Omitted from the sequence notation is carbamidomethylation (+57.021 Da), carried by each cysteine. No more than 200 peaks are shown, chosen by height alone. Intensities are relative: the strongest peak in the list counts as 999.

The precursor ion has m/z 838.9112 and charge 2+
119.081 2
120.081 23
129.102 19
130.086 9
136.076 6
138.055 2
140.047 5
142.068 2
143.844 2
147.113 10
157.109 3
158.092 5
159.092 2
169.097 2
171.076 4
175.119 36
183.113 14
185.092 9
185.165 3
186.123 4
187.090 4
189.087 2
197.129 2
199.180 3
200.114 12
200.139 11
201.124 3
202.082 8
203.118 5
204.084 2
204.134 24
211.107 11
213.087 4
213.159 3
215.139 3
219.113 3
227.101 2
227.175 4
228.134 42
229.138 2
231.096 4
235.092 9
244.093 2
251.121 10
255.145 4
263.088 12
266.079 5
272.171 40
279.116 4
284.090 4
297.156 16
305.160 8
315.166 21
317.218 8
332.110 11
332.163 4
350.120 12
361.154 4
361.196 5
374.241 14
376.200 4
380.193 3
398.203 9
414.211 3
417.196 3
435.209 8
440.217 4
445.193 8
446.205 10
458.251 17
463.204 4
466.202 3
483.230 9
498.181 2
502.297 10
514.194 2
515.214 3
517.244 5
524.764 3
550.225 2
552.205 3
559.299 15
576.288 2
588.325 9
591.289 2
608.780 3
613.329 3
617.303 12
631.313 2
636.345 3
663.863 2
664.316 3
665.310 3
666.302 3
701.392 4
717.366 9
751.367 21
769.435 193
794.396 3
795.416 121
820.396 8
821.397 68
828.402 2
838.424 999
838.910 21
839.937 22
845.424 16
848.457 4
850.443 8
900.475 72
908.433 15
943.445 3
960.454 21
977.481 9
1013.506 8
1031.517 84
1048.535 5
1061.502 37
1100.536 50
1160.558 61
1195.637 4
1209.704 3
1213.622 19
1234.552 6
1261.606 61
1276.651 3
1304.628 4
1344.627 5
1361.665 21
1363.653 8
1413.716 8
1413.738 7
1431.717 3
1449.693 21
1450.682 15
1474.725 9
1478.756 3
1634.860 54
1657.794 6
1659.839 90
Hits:
- LNSTTEMMPITWPR: firm
Chemical formula: C73H117N19O22S2
Mass error: +1.0 ppm
Bonds covered: 11 of 13
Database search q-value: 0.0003
Fragment assignments:
157.109,y1-H2O
158.092,y1-NH3
159.092,imm(W)
171.076,int ST-H2O
175.119,y1
189.087,int ST
197.129,int IT-H2O
200.139,a2
202.082,int NS
211.107,b2-NH3
213.087,int TE-H2O
215.139,int IT
228.134,b2
229.138,b2 iso1
231.096,int TE
235.092,int MM-CO
255.145,y2-NH3
263.088,int MM
272.171,y2
297.156,b3-H2O
315.166,b3
398.203,b4-H2O
458.251,y3
559.299,y4
631.313,y10++
769.435,y6
838.910,precursor++
900.475,y7
1013.506,y8-H2O
1031.517,y8
1160.558,y9
1261.606,y10
1449.693,y12

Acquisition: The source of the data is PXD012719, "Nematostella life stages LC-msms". The analysed material came from Nematostella vectensis. Peptides were generated by digestion with trypsin. Analysis was carried out on Q Exactive. These are deconvoluted peaks, so an ion of higher charge, the precursor included, can appear at its 1+ m/z.